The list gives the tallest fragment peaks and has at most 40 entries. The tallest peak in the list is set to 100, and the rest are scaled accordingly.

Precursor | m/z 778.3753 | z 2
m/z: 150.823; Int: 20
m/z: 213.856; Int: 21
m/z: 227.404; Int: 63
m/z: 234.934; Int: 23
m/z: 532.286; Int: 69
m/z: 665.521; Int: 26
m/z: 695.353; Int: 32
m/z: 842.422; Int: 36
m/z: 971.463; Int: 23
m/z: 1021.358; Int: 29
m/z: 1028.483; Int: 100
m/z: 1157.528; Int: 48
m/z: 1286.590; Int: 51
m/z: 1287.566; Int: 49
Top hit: VGLEEGEFYPYPR (confidence 99%)
Modifications: none
Chemical formula: C73H102N16O22
Error: +0.4 ppm
Explained intensity: 52%
Bond coverage: 6 of 12
Protein's organism: Streptococcus pneumoniae
Measured neutral mass: 1554.736 Da
Order not fixed by the main ion series: V1-E4, P10-R13
Ions assigned: y4+ at 532.286 | y5+ at 695.353 | y6+ at 842.422 | y7+ at 971.463 | y8+ at 1028.483 | y9+ at 1157.528

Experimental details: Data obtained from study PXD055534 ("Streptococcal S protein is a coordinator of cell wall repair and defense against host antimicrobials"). Source species: Streptococcus pneumoniae D39. Digest: trypsin. The mass spectrometer used for acquisition was Orbitrap Exploris 480.